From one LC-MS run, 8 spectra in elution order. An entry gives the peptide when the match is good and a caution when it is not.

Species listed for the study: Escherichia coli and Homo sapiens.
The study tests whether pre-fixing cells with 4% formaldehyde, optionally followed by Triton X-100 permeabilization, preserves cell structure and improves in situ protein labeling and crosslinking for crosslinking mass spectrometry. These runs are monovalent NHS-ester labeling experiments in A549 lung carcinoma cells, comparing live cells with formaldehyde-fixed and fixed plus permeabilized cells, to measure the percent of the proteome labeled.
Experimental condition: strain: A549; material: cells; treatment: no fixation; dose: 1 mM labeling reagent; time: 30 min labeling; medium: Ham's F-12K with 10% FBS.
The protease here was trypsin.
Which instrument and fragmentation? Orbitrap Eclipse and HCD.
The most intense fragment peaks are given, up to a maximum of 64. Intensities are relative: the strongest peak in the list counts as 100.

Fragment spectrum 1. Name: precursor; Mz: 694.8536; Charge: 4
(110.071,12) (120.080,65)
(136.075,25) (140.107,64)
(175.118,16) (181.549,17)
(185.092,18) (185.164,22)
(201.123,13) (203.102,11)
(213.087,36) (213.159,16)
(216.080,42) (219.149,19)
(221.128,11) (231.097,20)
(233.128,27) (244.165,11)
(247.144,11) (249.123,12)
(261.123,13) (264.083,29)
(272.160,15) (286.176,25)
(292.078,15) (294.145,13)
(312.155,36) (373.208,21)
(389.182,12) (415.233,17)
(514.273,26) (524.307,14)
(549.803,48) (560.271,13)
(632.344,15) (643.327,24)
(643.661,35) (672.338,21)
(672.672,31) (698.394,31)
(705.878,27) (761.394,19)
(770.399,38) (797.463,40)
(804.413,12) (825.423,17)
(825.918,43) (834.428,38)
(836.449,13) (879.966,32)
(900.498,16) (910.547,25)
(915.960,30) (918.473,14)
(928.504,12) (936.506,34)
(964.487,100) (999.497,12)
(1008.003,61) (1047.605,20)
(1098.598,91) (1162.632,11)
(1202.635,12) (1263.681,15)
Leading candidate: ETVFTK[Propionyl]SPYQEFTDHLVK[Propionyl]THTR
Probability: 0.90
Molecular formula: C126H190N32O39
From protein: Small ribosomal subunit protein uS5 (RPS2, P15880)
Precursor neutral mass: 2775.385 Da
What each peak is: 175.118 = y1 +R, 514.273 = y4 +THT, 698.394 = y5 +K[Propionyl], 797.463 = y6 +V, 910.547 = y7 +L, 1047.605 = y8 +H, 524.307 = y8++, 1162.632 = y9 +D, 1263.681 = y10 +T, 632.344 = y10++, 705.878 = y11++ +F, 770.399 = y12++ +E, 834.428 = y13++ +Q, 915.960 = y14++ +Y, 964.487 = y15++ +P, 643.327 = y15+++, 1008.003 = y16++ +S, 672.338 = y16+++, 231.097 = b2 +ET, 761.394 = y12-H2O++, 825.423 = y13-H2O++, 825.918 = y13-NH3++, 999.497 = y16-NH3++, 213.087 = b2-H2O, 312.155 = b3-H2O, 560.271 = b5-H2O, 203.102 = a2, 185.092 = int SP, 185.164 = int LV-CO, 201.123 = int TV, 213.159 = int LV, 219.149 = int VF-CO, 221.128 = int FT-CO, 233.128 = int PY-CO, 244.165 = int K[Propionyl]S-CO, 247.144 = int VF, 249.123 = int FT, 261.123 = int PY, 272.160 = int K[Propionyl]S, 286.176 = int TK[Propionyl], 373.208 = int TK[Propionyl]S, 389.182 = int PYQ, 110.071 = Imm-H, 120.080 = Imm-F, 136.075 = Imm-Y, 643.661 = y15+++ isotope, 672.672 = y16+++ isotope

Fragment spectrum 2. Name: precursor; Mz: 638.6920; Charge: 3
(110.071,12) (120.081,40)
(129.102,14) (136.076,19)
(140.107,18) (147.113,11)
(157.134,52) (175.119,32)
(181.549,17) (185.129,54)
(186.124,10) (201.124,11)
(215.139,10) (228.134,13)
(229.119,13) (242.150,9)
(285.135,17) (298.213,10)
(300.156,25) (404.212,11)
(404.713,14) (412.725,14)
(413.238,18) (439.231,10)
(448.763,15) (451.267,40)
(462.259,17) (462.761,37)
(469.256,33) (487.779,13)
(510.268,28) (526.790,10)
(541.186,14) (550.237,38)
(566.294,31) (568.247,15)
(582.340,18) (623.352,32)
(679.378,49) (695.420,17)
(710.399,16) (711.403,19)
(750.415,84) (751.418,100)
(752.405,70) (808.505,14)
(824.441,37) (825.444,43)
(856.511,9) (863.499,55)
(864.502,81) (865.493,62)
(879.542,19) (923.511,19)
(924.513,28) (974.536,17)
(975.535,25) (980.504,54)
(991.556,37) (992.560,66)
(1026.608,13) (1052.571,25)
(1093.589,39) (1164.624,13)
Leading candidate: FHK[Propionyl]LQNVQIALDYLR
Probability: 0.90
Molecular formula: C89H140N24O23
From protein: Plectin (PLEC, Q15149)
Precursor neutral mass: 1913.054 Da
What each peak is: 175.119 = y1 +R, 451.267 = y3 +YL, 566.294 = y4 +D, 679.378 = y5 +L, 750.415 = y6 +A, 863.499 = y7 +I, 991.556 = y8 +Q, 285.135 = b2 +FH, 469.256 = b3 +K[Propionyl], 582.340 = b4 +L, 710.399 = b5 +Q, 824.441 = b6 +N, 412.725 = b6++, 923.511 = b7 +V, 462.259 = b7++, 974.536 = y8-NH3, 404.212 = b6-NH3++, 298.213 = int IAL, 300.156 = int ALD, 413.238 = int IALD, 110.071 = Imm-H, 120.081 = Imm-F, 136.076 = Imm-Y

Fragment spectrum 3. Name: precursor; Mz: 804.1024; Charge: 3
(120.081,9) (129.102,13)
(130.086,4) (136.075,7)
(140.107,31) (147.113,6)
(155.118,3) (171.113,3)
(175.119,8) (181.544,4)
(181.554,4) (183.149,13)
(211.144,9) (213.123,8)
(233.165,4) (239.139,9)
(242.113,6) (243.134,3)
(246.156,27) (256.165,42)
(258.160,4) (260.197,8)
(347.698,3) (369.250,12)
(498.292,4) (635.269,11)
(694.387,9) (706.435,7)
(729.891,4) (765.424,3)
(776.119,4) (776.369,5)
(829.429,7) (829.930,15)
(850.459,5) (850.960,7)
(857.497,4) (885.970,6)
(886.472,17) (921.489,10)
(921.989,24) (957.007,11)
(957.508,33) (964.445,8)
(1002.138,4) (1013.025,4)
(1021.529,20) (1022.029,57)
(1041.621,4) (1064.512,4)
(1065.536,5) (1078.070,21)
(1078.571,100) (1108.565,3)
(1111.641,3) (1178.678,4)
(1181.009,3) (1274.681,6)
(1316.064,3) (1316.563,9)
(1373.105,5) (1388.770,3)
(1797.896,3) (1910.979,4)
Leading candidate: AK[Propionyl]LEANGYVLFGKPM[Oxidation]VVQFAR
Probability: 0.25
Other contenders: ALK[Propionyl]EANGYVLFGKPM[Oxidation]VVQFAR 0.10
Precursor neutral mass: 2409.285 Da
What each peak is (best match): 175.119 = y1 +R, 246.156 = y2 +A, 921.489 = y16++, 957.007 = y17++ +A, 1021.529 = y18++ +E, 1078.070 = y19++ +L, 256.165 = b2 +AK[Propionyl], 369.250 = b3 +L, 498.292 = b4 +E, 1013.025 = y18-NH3++, 239.139 = b2-NH3, 120.081 = Imm-F, 136.075 = Imm-Y

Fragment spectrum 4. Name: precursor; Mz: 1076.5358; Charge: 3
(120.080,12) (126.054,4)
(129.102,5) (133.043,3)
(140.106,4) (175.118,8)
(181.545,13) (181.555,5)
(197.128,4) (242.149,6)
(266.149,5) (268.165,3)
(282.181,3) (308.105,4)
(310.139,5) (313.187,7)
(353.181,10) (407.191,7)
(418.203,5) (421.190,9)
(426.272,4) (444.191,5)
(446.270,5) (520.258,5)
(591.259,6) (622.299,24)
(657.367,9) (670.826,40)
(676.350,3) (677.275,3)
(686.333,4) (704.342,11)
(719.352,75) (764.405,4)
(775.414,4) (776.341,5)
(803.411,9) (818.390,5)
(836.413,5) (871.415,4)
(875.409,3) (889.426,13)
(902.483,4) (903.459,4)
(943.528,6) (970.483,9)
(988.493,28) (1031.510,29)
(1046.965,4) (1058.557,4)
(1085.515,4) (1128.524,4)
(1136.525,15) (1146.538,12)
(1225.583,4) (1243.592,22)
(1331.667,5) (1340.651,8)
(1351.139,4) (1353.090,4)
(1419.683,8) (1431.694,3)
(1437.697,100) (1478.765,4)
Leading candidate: VLSSSGSEAAVPSVC[Carbamidomethyl]FLVPPPN[Deamidated]QEAQEAVTR
Probability: 0.90
Molecular formula: C139H223N37O49S
From protein: Plectin (PLEC, Q15149)
Precursor neutral mass: 3226.586 Da
What each peak is: 175.118 = y1 +R, 446.270 = y4 +AVT, 903.459 = y8, 1031.510 = y9 +Q, 1146.538 = y10 +N[Deamidated], 1243.592 = y11 +P, 622.299 = y11++, 1340.651 = y12 +P, 670.826 = y12++, 1437.697 = y13 +P, 719.352 = y13++, 818.390 = b9, 889.426 = b10 +A, 988.493 = b11 +V, 1128.524 = y10-H2O, 1225.583 = y11-H2O, 1419.683 = y13-H2O, 282.181 = b3-H2O, 871.415 = b10-H2O, 970.483 = b11-H2O, 197.128 = int VP, 242.149 = int AAV, 268.165 = int AVP, 308.105 = int C[Carbamidomethyl]F, 310.139 = int PPN[Deamidated], 407.191 = int PPPN[Deamidated], 421.190 = int C[Carbamidomethyl]FL, 444.191 = int PSVC[Carbamidomethyl], 520.258 = int VC[Carbamidomethyl]FL, 591.259 = int PSVC[Carbamidomethyl]F, 704.342 = int PSVC[Carbamidomethyl]FL, 120.080 = Imm-F, 133.043 = Imm-C(cam)

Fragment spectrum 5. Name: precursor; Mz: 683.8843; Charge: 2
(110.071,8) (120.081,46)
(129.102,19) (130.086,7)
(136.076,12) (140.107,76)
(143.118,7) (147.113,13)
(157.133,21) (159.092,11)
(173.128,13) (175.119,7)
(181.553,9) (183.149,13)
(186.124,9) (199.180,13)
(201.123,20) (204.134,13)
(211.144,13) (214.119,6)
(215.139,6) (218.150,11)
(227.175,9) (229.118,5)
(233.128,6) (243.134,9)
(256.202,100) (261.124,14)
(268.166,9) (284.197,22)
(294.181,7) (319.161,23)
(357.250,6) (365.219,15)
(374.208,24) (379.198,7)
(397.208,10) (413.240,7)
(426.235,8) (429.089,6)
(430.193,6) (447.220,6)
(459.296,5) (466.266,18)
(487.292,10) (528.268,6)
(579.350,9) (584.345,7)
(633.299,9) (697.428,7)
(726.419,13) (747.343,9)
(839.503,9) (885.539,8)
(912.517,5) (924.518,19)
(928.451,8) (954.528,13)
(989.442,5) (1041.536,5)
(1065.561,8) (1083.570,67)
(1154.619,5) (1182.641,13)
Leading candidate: K[Propionyl]VEDLFLTFAK
Probability: 0.90
Molecular formula: C66H103N13O18
From protein: Spectrin alpha chain, non-erythrocytic 1 (SPTAN1, Q13813)
Precursor neutral mass: 1365.754 Da
What each peak is: 147.113 = y1 +K, 218.150 = y2 +A, 365.219 = y3 +F, 466.266 = y4 +T, 579.350 = y5 +L, 726.419 = y6 +F, 839.503 = y7 +L, 954.528 = y8 +D, 1083.570 = y9 +E, 1182.641 = y10 +V, 284.197 = b2 +K[Propionyl]V, 413.240 = b3 +E, 528.268 = b4 +D, 129.102 = y1-H2O, 130.086 = y1-NH3, 201.123 = y2-NH3, 1065.561 = y9-H2O, 157.133 = a1, 256.202 = a2, 215.139 = int LT, 229.118 = int VE, 120.081 = Imm-F

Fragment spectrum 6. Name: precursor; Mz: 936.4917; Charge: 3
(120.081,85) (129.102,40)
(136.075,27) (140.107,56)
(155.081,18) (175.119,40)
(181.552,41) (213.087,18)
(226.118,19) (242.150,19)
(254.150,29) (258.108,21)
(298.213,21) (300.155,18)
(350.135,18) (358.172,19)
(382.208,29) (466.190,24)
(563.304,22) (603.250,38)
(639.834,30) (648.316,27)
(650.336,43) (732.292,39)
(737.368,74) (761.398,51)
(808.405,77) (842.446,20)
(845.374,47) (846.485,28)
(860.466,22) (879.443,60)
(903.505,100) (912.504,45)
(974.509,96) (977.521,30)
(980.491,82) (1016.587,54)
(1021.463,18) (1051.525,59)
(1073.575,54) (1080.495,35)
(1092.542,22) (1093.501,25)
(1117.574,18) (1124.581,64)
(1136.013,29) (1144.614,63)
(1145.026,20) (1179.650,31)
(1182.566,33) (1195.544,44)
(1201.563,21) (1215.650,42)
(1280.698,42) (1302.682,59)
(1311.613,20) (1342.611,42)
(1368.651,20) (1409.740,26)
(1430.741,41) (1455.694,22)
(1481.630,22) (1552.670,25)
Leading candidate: LK[Propionyl]EKLEDPDPGVQSAAVNVIC[Carbamidomethyl]ELAR
Probability: 0.80
Other contenders: LKEK[Propionyl]LEDPDPGVQSAAVNVIC[Carbamidomethyl]ELAR 0.05
From protein: AP-3 complex subunit delta-1 (AP3D1, O14617)
Precursor neutral mass: 2806.453 Da
What each peak is (best match): 175.119 = y1 +R, 648.316 = y5, 761.398 = y6 +I, 860.466 = y7 +V, 974.509 = y8 +N, 1073.575 = y9 +V, 1144.614 = y10 +A, 1215.650 = y11 +A, 1302.682 = y12 +S, 1430.741 = y13 +Q, 842.446 = y16++ +PGV, 298.213 = b2 +LK[Propionyl], 912.504 = b7, 1124.581 = b9 +PD, 639.834 = b11++ +PG, 242.150 = int AAV, 254.150 = int PGV, 358.172 = int QSAA, 382.208 = int PGVQ

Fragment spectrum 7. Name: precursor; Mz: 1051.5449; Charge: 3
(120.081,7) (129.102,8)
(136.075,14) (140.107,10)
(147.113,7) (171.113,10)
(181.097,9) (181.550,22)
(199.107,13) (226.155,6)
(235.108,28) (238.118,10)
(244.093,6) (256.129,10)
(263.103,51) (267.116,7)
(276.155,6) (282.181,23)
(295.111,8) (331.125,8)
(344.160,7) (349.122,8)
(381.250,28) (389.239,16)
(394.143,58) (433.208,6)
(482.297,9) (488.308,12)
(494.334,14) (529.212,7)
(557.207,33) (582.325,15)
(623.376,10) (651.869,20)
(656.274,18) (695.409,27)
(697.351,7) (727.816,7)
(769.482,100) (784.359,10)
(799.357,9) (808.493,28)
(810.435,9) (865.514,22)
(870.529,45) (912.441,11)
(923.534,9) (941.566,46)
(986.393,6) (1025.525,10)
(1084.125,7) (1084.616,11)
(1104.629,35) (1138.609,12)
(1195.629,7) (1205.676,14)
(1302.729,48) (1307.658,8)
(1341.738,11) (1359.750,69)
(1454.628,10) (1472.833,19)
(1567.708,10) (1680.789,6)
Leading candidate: DFMYVSQDPKDQLLLGPTYATPK[Propionyl]VLEK
Probability: 0.90
Molecular formula: C145H226N32O44S
From protein: Trifunctional enzyme subunit beta, mitochondrial (HADHB, P55084)
Precursor neutral mass: 3151.613 Da
What each peak is: 147.113 = y1 +K, 276.155 = y2 +E, 389.239 = y3 +L, 488.308 = y4 +V, 769.482 = y6 +PK[Propionyl], 870.529 = y7 +T, 941.566 = y8 +A, 1104.629 = y9 +Y, 1205.676 = y10 +T, 1302.729 = y11 +P, 651.869 = y11++, 1359.750 = y12 +G, 1472.833 = y13 +L, 1084.125 = y19++, 263.103 = b2 +DF, 394.143 = b3 +M, 557.207 = b4 +Y, 656.274 = b5 +V, 986.393 = b8 +SQD, 1454.628 = b12, 727.816 = b12++, 1567.708 = b13 +L, 784.359 = b13++, 1680.789 = b14 +L, 129.102 = y1-H2O, 1341.738 = y12-H2O, 235.108 = a2, 529.212 = a4, 171.113 = int LG, 181.097 = int PT-H2O, 199.107 = int PT, 226.155 = int PK, 238.118 = int GPT-H2O, 244.093 = int QD, 256.129 = int GPT, 267.116 = int MY-CO, 282.181 = int PK[Propionyl], 295.111 = int MY, 331.125 = int SQD, 381.250 = int PK[Propionyl]V, 433.208 = int PTYA, 482.297 = int TPK[Propionyl]V, 494.334 = int PK[Propionyl]VL, 582.325 = int PKDQL, 623.376 = int PK[Propionyl]VLE, 695.409 = int PKDQLL, 120.081 = Imm-F, 136.075 = Imm-Y

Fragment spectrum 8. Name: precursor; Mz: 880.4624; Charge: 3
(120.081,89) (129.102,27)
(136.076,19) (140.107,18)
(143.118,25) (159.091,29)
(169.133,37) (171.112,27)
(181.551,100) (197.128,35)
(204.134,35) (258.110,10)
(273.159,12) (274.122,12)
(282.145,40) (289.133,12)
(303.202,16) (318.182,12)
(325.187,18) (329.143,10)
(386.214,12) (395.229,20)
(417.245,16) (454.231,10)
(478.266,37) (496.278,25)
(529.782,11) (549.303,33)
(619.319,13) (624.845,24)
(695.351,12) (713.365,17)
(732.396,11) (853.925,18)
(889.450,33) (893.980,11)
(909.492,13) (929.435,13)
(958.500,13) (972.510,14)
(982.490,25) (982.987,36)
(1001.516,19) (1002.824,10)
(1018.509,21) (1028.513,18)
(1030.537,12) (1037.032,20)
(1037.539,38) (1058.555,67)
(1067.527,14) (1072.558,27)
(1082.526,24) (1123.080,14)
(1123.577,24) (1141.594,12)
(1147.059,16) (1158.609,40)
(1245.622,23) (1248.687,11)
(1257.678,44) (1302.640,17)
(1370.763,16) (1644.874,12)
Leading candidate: IN[Ammonia-loss]ALTAASEAAC[Carbamidomethyl]LIVSVDETIKNPR
Probability: 0.40
Precursor neutral mass: 2638.365 Da
What each peak is: 386.214 = y3 +NPR, 972.510 = y8, 1158.609 = y10 +SV, 1257.678 = y11 +V, 1370.763 = y12 +I, 1001.516 = y18++, 1037.032 = y19++ +A, 1072.558 = y20++ +A, 1123.080 = y21++ +T, 282.145 = b3 +IN[Ammonia-loss]A, 395.229 = b4 +L, 496.278 = b5 +T, 1141.594 = y10-NH3, 1028.513 = y19-NH3++, 478.266 = b5-H2O, 549.303 = b6-H2O, 1037.539 = y19++ isotope, 1123.577 = y21++ isotope